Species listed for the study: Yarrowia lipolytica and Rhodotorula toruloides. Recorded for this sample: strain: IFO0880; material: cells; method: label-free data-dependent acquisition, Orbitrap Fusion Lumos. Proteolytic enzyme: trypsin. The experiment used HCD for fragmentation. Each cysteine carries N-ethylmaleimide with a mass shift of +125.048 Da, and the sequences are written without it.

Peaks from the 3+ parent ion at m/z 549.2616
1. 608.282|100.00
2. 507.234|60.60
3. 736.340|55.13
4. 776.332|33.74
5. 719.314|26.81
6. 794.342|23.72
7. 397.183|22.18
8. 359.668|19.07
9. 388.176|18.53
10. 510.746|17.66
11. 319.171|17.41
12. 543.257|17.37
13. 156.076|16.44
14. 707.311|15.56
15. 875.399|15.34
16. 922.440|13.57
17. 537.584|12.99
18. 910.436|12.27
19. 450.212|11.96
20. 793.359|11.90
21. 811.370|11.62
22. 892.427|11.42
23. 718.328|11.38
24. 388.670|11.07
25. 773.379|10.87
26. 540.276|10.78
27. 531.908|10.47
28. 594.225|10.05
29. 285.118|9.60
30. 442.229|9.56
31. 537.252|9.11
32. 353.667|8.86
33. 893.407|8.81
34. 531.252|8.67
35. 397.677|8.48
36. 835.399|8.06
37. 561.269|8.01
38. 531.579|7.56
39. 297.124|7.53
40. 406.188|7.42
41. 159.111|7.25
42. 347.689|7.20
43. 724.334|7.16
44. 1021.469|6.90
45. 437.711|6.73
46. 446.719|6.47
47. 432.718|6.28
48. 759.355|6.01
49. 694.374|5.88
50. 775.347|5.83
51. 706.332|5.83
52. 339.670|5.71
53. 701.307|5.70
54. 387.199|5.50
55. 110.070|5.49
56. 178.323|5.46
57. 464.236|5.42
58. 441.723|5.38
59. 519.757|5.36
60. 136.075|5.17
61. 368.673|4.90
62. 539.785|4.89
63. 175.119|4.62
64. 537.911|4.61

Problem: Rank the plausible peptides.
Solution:
1. QGSGHSGLSVQTGMSGR (firm)

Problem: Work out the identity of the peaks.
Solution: 110.070 (H immonium), 175.119 (y1), 297.124 (b7-18^2), 319.171 (y3), 353.667 (b8-18^2), 359.668 (y7-18^2), 368.673 (y7^2), 397.183 (b9-18^2), 397.677 (b9-17^2), 406.188 (b9^2), 446.719 (b10-18^2), 450.212 (y4), 507.234 (y5), 510.746 (b11-18^2), 543.257 (p-18^3), 561.269 (b12-18^2), 594.225 (b7-17), 608.282 (y6), 706.332 (b8-18), 707.311 (b8-17), 718.328 (y7-18), 719.314 (y7-17), 724.334 (b8), 736.340 (y7), 759.355 (y16^2), 793.359 (b9-18), 794.342 (b9-17), 811.370 (b9), 892.427 (b10-18), 893.407 (b10-17), 910.436 (b10), 922.440 (y9), 1021.469 (b11-17)

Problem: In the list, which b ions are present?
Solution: b8, b9 and b10.

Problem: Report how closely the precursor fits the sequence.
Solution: The calculated value is m/z 549.2619, and the resulting error is -0.5 ppm.